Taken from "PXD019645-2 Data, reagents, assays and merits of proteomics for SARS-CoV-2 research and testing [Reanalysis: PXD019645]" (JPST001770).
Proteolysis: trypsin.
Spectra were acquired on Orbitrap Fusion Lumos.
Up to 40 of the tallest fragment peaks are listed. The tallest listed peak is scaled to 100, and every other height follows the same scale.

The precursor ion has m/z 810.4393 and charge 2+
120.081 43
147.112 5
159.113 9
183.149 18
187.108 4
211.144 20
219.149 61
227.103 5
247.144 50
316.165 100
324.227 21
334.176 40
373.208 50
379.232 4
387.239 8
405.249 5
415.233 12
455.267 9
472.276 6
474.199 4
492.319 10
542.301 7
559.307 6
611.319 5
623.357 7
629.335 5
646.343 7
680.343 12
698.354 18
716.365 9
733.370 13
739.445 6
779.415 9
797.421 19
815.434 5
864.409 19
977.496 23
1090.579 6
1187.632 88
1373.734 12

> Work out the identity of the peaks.
147.11 [y1], 373.21 [y3], 472.28 [y4], 559.31 [y5], 646.34 [y6], 733.37 [y7], 864.41 [y8], 977.50 [y9], 1090.58 [y10], 1187.63 [y11], 1373.73 [y13], 247.14 [b2], 334.18 [b3], 316.17 [b3-H2O], 415.23 [b4-H2O], 219.15 [a2], 159.11 [int. VS-CO], 183.15 [int. PI-CO], 187.11 [int. VS], 211.14 [int. PI], 227.10 [int. PE], 324.23 [int. PII], 455.27 [int. PIIM], 542.30 [int. PIIMS], 629.34 [int. PIIMSS], 120.08 [immonium F]

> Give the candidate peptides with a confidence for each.
- FVSVPIIMSSSVPEK: 0.99